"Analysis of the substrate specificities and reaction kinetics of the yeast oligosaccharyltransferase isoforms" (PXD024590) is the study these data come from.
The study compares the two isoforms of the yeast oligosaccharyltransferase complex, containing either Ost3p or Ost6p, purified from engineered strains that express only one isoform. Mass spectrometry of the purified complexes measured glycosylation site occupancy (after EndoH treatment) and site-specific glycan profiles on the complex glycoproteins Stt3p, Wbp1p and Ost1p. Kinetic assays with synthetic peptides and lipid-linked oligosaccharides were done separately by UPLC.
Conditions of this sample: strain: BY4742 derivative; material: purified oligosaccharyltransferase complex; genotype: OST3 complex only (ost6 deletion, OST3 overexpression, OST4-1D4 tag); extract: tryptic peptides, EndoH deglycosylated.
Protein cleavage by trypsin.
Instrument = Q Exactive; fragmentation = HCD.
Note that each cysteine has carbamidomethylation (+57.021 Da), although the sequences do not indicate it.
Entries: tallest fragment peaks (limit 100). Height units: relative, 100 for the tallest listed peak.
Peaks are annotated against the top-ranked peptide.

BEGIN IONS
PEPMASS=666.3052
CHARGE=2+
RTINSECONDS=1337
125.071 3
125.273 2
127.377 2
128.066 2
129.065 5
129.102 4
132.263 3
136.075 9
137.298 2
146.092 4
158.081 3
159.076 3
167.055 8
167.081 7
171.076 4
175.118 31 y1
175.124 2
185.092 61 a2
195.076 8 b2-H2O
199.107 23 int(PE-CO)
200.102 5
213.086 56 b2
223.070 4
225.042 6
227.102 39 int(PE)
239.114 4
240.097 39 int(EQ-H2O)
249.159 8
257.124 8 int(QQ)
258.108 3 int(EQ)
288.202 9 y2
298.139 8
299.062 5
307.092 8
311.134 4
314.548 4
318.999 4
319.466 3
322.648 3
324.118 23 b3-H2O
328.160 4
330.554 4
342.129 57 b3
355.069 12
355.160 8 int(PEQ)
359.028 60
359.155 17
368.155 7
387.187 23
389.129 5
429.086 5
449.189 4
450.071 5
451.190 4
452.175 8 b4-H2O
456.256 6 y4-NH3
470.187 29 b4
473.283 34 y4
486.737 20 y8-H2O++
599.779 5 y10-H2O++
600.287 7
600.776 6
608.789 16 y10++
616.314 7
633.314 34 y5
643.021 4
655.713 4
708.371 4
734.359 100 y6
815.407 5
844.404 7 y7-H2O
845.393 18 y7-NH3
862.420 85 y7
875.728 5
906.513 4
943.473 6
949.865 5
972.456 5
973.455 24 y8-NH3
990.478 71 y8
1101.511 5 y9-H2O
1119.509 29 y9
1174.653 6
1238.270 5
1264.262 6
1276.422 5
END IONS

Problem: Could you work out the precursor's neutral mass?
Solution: 1330.596 Da, which is the difference m/z − 1.00728 multiplied by 2.

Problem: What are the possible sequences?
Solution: DPEQQTCGQLR, probability 0.99

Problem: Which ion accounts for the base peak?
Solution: The peak at m/z 734.359 is the ion y6, which here means the last 6 residues (TCGQLR), charge 1+.

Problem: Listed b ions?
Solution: b2, b3 and b4.

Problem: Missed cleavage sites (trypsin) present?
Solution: No missed sites.

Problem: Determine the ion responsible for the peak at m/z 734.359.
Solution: The annotation at m/z 734.359 is y6, which stands for the last 6 residues (TCGQLR), charge 1+.